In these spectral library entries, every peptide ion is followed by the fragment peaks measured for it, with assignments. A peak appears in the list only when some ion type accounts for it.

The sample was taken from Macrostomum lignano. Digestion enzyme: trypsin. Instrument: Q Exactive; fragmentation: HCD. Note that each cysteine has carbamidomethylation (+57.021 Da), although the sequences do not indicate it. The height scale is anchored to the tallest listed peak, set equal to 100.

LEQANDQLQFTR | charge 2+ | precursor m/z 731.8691
101.07 98 imm Q
102.06 19 imm E
120.08 46 imm F
175.12 93 y(1)
186.09 25 internal-AN
200.10 22 internal-QA
215.14 100 a(2)
243.13 60 b(2)
276.17 41 y(2)
371.19 42 b(3)
423.24 64 y(3)
551.29 74 y(4)
601.80 48 y(10)-H2O²⁺
664.38 49 y(5)
792.44 63 y(6)
907.46 48 y(7)
1021.51 87 y(8)
1092.54 97 y(9)
1203.58 30 y(10)-NH3
1220.61 31 y(10)
Assignment confidence: firm, 99%

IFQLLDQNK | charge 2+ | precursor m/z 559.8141
101.07 44 imm Q
120.08 100 imm F
129.10 25 y(1)-H2O
233.16 71 a(2)
261.16 28 b(2)
372.19 16 b(3)-NH3
389.22 30 b(3)
420.73 12 y(7)-H2O²⁺
504.24 25 y(4)
617.32 26 y(5)
730.41 30 b(6)
841.44 27 b(7)-NH3
858.47 12 b(7)
Assignment confidence: firm, 99%

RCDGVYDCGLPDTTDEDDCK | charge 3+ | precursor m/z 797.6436
129.10 13 y(1)-H2O
133.04 17 imm C(cam)
136.08 69 imm Y
147.11 8 y(1)
185.09 19 internal-PD-CO
213.09 39 internal-PD
276.06 8 internal-CD
279.10 23 internal-YD
307.14 55 y(2)
314.13 16 internal-PDT
422.17 14 y(3)
432.17 21 b(3)
530.21 10 internal-PDTTD
537.20 14 y(4)
588.26 63 b(5)
598.22 50 y(10)²⁺
666.24 20 y(5)
751.32 20 b(6)
781.27 19 y(6)
866.34 31 b(7)
882.31 16 y(7)
983.36 30 y(8)
1055.40 12 a(9)
1083.40 96 b(9)
1098.39 22 y(9)
1177.43 15 y(10)-H2O
1195.44 100 y(10)
Assignment confidence: firm, 99%

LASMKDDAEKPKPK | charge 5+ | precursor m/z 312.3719
102.06 6 imm E
104.05 8 imm M
129.10 100 y(1)-H2O
130.09 5 y(1)-NH3
147.11 6 y(1)
157.13 3 a(2)
185.13 2 b(2)
226.16 31 y(2)-H2O
235.16 2 y(4)²⁺
244.17 38 y(2)
354.25 2 y(3)-H2O
354.72 2 y(6)-H2O²⁺
359.16 4 internal-KDD
372.26 2 y(3)
429.57 2 y(11)³⁺
431.14 2 internal-DDAE
458.58 7 y(12)³⁺
462.20 2 internal-SMKD
469.31 22 y(4)
514.28 6 y(9)²⁺
569.32 2 y(10)-H2O²⁺
578.32 8 y(10)²⁺
597.41 2 y(5)
1027.54 2 y(9)
Assignment confidence: firm, 99%

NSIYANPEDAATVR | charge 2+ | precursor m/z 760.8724
136.08 57 imm Y
174.09 17 a(2)
175.12 38 y(1)
202.08 40 b(2)
272.16 26 internal-ATV
297.16 41 b(3)-H2O
315.17 60 b(3)
517.31 37 y(5)
632.34 14 y(6)
858.43 100 y(8)
972.48 39 y(9)
1043.51 48 y(10)
1206.58 62 y(11)
Assignment confidence: firm, 99%